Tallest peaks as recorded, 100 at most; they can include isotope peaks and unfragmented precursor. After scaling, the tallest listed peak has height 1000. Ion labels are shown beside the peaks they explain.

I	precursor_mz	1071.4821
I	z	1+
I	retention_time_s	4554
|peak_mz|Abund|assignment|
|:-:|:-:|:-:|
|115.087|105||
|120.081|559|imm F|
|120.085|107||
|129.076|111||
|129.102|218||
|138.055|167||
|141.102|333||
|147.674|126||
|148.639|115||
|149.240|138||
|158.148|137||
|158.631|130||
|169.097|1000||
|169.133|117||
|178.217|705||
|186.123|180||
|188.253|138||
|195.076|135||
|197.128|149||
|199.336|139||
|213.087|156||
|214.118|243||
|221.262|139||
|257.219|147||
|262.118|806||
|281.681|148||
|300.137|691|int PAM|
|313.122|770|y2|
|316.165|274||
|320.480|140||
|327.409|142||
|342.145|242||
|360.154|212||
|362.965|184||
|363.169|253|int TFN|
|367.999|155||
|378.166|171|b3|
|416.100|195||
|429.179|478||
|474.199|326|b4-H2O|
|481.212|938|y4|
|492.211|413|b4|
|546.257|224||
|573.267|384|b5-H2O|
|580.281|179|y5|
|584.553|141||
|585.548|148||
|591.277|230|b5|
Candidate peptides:
* ETFNVPAMY (98%)
Precursor error: +0.5 ppm
Share of listed intensity explained: 37%
Bond coverage: 4 of 8
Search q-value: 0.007
Neutral mass: 1070.475 Da

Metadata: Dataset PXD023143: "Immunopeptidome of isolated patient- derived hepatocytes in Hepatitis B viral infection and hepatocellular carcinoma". Organism(s): Homo sapiens. Experimental condition: extract: HLA-I bound peptides (immunoprecipitation). The experiment did not involve protease digestion of the sample. Fragment spectra were generated by HCD and measured on Orbitrap Fusion Lumos.